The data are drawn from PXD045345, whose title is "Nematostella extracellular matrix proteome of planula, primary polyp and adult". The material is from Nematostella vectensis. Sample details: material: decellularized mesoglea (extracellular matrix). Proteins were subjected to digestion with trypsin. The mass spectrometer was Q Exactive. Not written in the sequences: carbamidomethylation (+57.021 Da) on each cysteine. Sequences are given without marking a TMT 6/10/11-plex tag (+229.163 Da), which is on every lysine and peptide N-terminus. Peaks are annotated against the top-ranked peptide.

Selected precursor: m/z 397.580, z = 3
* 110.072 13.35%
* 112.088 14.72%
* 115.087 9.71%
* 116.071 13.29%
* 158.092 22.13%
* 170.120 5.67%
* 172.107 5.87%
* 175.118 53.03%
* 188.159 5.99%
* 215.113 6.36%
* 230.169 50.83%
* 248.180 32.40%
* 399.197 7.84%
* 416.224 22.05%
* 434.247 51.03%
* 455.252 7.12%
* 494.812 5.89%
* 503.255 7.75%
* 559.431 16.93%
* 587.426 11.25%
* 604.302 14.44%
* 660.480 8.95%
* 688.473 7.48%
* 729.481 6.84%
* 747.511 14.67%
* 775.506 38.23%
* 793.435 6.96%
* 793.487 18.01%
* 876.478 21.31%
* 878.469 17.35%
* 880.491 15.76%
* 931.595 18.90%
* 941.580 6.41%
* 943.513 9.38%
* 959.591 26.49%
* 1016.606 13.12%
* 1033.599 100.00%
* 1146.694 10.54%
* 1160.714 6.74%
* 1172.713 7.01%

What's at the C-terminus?
R, that is, arginine.

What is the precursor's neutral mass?
Subtract 1.00728 from the m/z and multiply the result by 3: 1189.718 Da.

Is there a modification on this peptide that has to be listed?
The answer is no.

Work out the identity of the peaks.
- 175.118: y1
- 230.169: tag ion
- 775.506: b3
- 959.591: b5
- 158.092: y1-17
- 416.224: y4
- 931.595: a5
- 559.431: a1
- 112.088: imm R-17
- 747.511: a3
- 604.302: y6
- 1016.606: b6
- 587.426: b1
- 660.480: a2
- 399.197: y4-17
- 503.255: y5
- 688.473: b2
- 941.580: b5-18
- 215.113: y2-17

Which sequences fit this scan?
KTSPSGR (prob. 0.99)

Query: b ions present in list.
b1, b2, b3, b5 and b6.

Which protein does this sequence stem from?
Uncharacterized protein (NEMVEDRAFT_v1g198667, A7RL30), residues 425 to 431.